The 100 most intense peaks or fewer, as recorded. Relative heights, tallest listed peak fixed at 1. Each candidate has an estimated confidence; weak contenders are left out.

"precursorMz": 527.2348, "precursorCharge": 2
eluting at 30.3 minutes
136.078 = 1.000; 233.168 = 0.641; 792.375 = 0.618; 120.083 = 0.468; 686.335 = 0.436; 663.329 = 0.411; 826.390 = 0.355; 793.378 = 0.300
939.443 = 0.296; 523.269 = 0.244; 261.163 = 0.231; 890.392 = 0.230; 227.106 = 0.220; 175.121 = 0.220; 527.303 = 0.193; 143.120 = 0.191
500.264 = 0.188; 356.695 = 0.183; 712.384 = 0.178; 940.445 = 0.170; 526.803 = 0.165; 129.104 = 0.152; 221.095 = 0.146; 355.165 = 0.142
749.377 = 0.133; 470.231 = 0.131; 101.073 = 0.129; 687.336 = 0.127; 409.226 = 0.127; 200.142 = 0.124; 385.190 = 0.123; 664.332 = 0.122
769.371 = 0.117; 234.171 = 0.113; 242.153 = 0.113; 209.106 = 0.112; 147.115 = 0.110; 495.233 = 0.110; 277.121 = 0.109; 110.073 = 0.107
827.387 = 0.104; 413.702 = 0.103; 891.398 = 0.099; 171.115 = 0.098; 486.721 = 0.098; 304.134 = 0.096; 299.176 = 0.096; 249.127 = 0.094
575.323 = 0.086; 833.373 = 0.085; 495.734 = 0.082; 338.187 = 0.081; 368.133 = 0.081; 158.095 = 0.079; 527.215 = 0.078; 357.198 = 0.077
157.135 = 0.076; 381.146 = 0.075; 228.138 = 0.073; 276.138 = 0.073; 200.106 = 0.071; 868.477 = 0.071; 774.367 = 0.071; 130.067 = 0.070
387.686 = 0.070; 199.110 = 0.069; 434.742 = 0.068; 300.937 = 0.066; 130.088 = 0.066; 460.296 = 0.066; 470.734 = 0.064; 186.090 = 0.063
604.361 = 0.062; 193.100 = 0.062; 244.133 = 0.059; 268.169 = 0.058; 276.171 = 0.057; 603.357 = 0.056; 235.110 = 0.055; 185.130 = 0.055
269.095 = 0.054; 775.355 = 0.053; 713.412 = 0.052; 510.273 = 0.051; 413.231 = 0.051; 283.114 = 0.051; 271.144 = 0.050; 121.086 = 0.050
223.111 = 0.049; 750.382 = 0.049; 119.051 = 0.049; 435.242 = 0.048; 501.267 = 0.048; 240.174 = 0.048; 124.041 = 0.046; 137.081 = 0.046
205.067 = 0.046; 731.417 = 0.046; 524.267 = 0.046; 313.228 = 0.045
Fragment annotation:
y1: 175.121
y2: 338.187
y3: 409.226
y4: 523.269
y5: 686.335
y6: 833.373
y7: 890.392
b2: 221.095
b3: 368.133
y1-NH3: 158.095
y6-CH4SO: 769.371
y7-CH4SO: 826.390
b3-CH4SO: 304.134
a2: 193.100
prec-CH4SO++: 495.233
imm(Y): 136.078
imm(Y) iso1: 137.081
prec-CH4SO++ iso1: 495.734
y5 iso1: 687.336
y7-CH4SO iso1: 827.387
y7 iso1: 891.398
Assignment: YGM[Oxidation]YNAYR, high, 99%
Chemical formula: C47H64N12O14S
Theoretical neutral mass: 1052.4386 Da
Precursor mass error: +15.6 ppm
Backbone bonds with an ion: 7 of 7
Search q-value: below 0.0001
Observed mass: 1052.455 Da
Residues the ladder does not order: none
Looks chimeric with: IFEYSHTR (2+, m/z 526.77): b2 261.163, y2 276.171, y3 413.231, y4 500.264, y5 663.329, y6 792.375, y7 939.443

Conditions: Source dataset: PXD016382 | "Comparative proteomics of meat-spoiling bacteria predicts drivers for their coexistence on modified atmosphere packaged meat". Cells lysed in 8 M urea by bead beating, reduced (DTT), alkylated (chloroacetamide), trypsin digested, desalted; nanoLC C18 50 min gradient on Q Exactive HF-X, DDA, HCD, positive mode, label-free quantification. The sample: material: bacterial cells; medium: meat simulation medium; time: exponential growth phase. Protein digestion was performed with trypsin. MS instrument: Q Exactive HF-X | fragmentation: HCD.